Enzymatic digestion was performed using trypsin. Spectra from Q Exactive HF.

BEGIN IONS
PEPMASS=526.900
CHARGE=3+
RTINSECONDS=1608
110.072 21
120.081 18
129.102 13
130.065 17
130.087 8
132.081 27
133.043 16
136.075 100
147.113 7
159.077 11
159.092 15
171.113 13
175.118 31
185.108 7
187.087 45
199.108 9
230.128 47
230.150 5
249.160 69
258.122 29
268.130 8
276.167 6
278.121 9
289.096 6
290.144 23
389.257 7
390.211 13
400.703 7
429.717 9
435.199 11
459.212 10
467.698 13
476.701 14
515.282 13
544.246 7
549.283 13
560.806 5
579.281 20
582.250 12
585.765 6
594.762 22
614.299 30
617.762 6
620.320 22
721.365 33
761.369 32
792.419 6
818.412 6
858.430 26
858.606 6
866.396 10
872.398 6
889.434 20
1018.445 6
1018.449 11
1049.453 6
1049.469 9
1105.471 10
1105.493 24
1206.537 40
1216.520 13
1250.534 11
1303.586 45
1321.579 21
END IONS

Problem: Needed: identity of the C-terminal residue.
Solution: Residue: arginine (R).

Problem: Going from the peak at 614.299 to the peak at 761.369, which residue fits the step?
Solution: Measured gap 147.070 versus residue mass 147.068: a match to phenylalanine (F).

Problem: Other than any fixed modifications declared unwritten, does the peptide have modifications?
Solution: Yes, it bears carbamidomethylation on C6.

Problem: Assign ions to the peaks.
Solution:
H immonium	110.07
F immonium	120.08
C(cam) immonium	133.04
W immonium	159.09
y1	175.12
a2	230.13
b2	258.12
y2	276.17
y3	390.21
y9++	582.25
y5	614.30
y6	761.37
y7-NH3	872.40
y7	889.43
y8	1049.45
y10	1250.53
y11-H2O	1303.59
y11	1321.58

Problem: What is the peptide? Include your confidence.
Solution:
1. AWASNC[+57.0215]QFSHNTR, 99%
Likely co-fragmented peptide: LYPTSC[+57.0215]HTAC[+57.0215]TLR, charge 3, m/z 527.25; its peaks: y4 549.28, y5 620.32, y6 721.37, y7 858.43, y8 1018.45, y9 1105.49, y10 1206.54